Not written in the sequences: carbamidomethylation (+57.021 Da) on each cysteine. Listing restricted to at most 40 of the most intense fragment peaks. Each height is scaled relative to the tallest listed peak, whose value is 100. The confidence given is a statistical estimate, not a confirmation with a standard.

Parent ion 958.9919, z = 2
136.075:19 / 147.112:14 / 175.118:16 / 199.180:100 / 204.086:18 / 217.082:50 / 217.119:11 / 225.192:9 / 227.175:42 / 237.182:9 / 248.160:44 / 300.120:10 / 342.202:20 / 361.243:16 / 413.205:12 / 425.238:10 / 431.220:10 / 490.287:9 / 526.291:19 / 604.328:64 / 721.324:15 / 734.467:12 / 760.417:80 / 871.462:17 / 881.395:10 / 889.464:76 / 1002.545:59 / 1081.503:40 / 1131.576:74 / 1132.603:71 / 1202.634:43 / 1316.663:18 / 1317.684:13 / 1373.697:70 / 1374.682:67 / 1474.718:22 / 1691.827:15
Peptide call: LIDTTGNAEIEGVNELTK, 99%
PTMs: none; Monoisotopic mass: 1915.9739 Da; Error: -2.4 ppm; Cleavages seen: 15 of 17; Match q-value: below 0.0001; Protein match: Retinol dehydrogenase (TRIADDRAFT_51451, B3RJ90); Location: 269-286; Neutral mass: 1915.969 Da; Residues the ladder does not order: G12-V13
Labelled peaks: 147.112: y1, 199.180: a2, 217.082: DT internal, 227.175: b2, 248.160: y2, 342.202: b3, 361.243: y3, 425.238: b4-H2O, 490.287: y4, 526.291: b5-H2O, 604.328: y5, 760.417: y7, 871.462: y8-H2O, 889.464: y8, 1002.545: y9, 1131.576: y10, 1202.634: y11, 1316.663: y12, 1373.697: y13, 1474.718: y14

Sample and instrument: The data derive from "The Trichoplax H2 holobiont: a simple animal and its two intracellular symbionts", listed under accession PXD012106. The sample under study is from Trichoplax sp. H2. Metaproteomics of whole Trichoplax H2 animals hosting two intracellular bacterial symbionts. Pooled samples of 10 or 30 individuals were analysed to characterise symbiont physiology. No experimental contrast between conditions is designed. The sample: material: whole animals. Enzyme: trypsin. Fragmentation by HCD; spectra measured on Q Exactive.